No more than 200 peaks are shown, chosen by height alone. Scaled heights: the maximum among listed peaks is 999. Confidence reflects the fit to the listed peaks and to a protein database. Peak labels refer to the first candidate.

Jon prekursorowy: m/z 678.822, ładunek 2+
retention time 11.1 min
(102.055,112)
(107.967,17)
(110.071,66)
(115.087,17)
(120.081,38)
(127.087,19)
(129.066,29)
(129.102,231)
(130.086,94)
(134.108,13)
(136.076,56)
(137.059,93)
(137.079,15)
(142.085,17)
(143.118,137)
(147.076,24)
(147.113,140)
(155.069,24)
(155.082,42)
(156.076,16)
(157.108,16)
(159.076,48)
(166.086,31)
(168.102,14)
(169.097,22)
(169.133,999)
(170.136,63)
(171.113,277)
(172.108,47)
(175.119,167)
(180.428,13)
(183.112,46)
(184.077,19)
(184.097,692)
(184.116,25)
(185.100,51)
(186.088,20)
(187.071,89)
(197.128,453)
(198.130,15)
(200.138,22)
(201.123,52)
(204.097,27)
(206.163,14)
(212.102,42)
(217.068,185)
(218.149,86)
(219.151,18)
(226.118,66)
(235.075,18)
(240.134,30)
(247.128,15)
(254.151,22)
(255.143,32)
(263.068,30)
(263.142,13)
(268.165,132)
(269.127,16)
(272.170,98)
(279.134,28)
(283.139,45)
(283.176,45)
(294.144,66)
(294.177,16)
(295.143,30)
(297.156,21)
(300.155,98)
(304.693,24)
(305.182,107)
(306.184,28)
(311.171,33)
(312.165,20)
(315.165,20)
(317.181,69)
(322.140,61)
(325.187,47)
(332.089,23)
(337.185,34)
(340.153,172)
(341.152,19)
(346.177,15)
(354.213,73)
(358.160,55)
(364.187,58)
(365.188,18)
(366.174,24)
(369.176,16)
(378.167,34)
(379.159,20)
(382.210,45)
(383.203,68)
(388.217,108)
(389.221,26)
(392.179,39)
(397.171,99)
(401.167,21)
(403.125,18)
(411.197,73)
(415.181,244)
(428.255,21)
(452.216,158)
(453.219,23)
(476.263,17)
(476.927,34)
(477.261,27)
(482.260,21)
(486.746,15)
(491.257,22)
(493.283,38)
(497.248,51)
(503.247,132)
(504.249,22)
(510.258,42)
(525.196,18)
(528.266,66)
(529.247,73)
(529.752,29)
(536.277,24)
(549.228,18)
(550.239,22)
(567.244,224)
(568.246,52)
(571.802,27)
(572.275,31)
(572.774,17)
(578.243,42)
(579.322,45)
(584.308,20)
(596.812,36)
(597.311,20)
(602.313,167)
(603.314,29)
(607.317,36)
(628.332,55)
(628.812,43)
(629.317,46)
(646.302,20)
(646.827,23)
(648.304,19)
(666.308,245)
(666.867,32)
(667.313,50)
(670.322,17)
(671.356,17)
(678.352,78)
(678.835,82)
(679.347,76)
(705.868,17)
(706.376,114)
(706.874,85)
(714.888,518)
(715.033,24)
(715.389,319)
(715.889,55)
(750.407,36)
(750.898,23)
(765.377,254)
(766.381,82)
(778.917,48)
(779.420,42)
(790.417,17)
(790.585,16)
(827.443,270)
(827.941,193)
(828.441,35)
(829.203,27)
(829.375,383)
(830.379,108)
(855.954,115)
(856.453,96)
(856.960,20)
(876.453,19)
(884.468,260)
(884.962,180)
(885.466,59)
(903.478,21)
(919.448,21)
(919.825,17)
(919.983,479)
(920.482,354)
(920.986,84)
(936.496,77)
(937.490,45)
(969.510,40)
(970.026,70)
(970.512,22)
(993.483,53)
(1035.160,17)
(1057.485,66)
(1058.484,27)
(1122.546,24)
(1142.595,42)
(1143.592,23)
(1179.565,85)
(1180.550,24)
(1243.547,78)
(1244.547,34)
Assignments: 147.113 y1 +K, 218.149 y2 +A, 305.182 y3 +S, 452.216 y4 +M[+15.9949], 567.244 y5 +D, 666.308 y6 +V, 829.375 y7 +Y, 1057.485 y8 +K[+100.0160], 529.247 y8++, 1243.547 y10 +GE, 171.113 b2 +IG, 300.155 b3 +E, 528.266 b4 +K[+100.0160], 129.102 y1-H2O, 130.086 y1-NH3, 200.138 y2-H2O, 201.123 y2-NH3, 388.217 y4-CH4SO, 503.247 y5-CH4SO, 549.228 y5-H2O, 602.313 y6-CH4SO, 648.304 y6-H2O, 765.377 y7-CH4SO, 993.483 y8-CH4SO, 497.248 y8-CH4SO++, 510.258 b4-H2O, 143.118 a2, 378.167 int. YVD, 397.171 int. GEK[+100.0160]-H2O, 415.181 int. GEK[+100.0160], 578.243 int. GEK[+100.0160]Y, 102.055 E immonium, 136.076 Y immonium, 137.079 Y immonium 13C, 219.151 y2 13C, 306.184 y3 13C, 389.221 y4-CH4SO 13C, 453.219 y4 13C, 504.249 y5-CH4SO 13C, 529.752 y8++ 13C, 568.246 y5 13C, 603.314 y6-CH4SO 13C, 667.313 y6 13C, 766.381 y7-CH4SO 13C, 830.379 y7 13C, 1058.484 y8 13C, 1244.547 y10 13C
Best candidate: IGEK[+100.0160]YVDM[+15.9949]SAK (high, 99%)
Mods: succinylation on K4 and oxidation on M8 | Calculated monoisotopic mass: 1355.6279 Da | Cleavages seen: 10 of 10 | Species: Mus musculus | Precursor neutral mass: 1355.629 Da

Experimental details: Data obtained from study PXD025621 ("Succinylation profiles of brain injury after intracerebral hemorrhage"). Sample from Mus musculus. Brain tissue lysed in urea buffer with nicotinamide and trichostatin A, trypsin-digested, succinyllysine peptides enriched with antibody beads, C18 ZipTip desalting; EASY-nLC 1200 reverse-phase gradient, Q Exactive HF(-X) data-dependent HCD, label-free quantification. The sample: strain: C57BL/6; material: brain tissue; treatment: sham (saline injection); time: 3 days after surgery; extract: succinyllysine-enriched peptides. The digest was prepared with trypsin. Instrument and fragmentation method: Q Exactive HF, HCD.